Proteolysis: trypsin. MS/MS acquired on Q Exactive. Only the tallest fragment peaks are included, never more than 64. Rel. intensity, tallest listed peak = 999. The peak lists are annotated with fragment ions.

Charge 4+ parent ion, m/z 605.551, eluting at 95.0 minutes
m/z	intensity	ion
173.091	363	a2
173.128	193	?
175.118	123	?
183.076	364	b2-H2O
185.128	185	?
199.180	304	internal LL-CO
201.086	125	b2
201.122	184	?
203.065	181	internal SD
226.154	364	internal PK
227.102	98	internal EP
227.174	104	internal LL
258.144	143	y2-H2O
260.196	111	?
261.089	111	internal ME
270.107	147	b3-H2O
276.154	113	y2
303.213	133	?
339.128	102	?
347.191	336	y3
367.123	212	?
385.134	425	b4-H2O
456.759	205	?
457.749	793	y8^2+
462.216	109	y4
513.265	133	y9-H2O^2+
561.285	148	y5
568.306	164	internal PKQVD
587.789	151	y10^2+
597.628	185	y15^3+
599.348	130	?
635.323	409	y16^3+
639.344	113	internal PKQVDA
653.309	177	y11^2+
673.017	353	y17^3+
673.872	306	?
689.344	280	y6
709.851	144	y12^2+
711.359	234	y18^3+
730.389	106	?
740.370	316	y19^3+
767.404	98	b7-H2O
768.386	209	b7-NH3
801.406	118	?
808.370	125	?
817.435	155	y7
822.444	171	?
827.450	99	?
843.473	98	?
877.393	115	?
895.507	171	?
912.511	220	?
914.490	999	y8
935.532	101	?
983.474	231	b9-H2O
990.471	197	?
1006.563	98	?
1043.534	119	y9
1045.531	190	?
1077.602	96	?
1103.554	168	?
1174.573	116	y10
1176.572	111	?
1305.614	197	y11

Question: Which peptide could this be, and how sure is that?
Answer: EASDLLRSELMMEPKQVDAEK
How sure: confident, 99%
Other contenders: none

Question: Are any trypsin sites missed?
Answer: Number missed: 2, directly after R7 and K15.